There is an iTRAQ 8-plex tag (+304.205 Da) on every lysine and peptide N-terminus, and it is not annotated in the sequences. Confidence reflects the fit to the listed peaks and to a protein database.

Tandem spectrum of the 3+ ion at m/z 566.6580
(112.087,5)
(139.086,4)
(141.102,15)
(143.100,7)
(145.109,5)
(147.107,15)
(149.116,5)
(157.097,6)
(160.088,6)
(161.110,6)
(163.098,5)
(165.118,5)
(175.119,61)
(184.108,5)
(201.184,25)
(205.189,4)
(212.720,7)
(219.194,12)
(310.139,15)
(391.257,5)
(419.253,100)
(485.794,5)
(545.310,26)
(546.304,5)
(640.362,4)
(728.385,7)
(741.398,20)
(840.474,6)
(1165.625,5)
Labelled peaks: 112.087: immonium R-NH3, 157.097: int VG, 175.119: y1, 310.139: int PPD, 391.257: a1, 419.253: b1, 485.794: y9++, 545.310: y5, 640.362: y12++, 728.385: b4, 741.398: y7-NH3, 840.474: y8-NH3, 1165.625: y11-NH3
Possible identities:
  NPPDIVGRPSSVR (confidence 90%)
Chemical formula: C66[13C]7H124N23[15N]O22
Calculated mass: 1696.9527 Da
Precursor mass error: -0.3 ppm
Matched intensity: 66%
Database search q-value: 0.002
Measured neutral mass: 1696.952 Da
Residues the ladder does not order: P2-D4, I5-R8, P9-V12

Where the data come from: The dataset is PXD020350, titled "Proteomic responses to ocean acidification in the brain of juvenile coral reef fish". Species of origin: Acanthochromis polyacanthus. Experimental condition: material: whole brain; time: juvenile, 5 weeks old; extract: protein, tryptic peptides, SCX fractionated; mixed channels: control and elevated CO2 (short-term, long-term, inter-generational) for sensitive and tolerant parental phenotypes. Proteins were subjected to digestion with trypsin. Acquisition was done on Q Exactive HF.